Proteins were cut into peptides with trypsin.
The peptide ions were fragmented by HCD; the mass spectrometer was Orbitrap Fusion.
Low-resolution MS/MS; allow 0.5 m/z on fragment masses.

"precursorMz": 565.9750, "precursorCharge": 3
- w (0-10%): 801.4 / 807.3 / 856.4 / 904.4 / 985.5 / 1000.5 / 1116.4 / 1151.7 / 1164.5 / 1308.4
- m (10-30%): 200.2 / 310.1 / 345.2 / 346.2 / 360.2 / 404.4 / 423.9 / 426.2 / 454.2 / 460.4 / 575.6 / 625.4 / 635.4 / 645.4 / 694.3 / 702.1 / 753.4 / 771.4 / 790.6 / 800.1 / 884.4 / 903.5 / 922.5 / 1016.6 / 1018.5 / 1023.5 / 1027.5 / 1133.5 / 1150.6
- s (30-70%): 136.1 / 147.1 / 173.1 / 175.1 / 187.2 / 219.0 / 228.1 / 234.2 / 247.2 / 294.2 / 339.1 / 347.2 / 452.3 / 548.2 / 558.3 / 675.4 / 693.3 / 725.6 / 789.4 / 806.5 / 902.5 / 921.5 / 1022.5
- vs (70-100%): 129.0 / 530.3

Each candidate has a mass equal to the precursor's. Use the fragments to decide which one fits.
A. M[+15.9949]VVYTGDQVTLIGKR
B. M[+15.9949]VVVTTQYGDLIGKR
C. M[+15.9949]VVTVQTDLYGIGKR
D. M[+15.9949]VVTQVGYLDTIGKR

C
b and y ion matches: 6 for A, 9 for B, 15 for C and 10 for D.

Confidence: high
Peak assignments: 530.3 -> y5, 219.0 -> a2, 693.3 -> y6, 136.1 -> imm Y, 806.5 -> y7, 1022.5 -> y9, 675.4 -> y6-H2O, 175.1 -> y1, 725.6 -> y13++, 247.2 -> b2, 921.5 -> y8, 347.2 -> y6++, 346.2 -> b3, 694.3 -> y6 isotope, 1023.5 -> y9 isotope, 625.4 -> y11++, 360.2 -> y3, 1150.6 -> y10, 922.5 -> y8 isotope, 807.3 -> y7 isotope, 1151.7 -> y10 isotope, 985.5 -> b9-H2O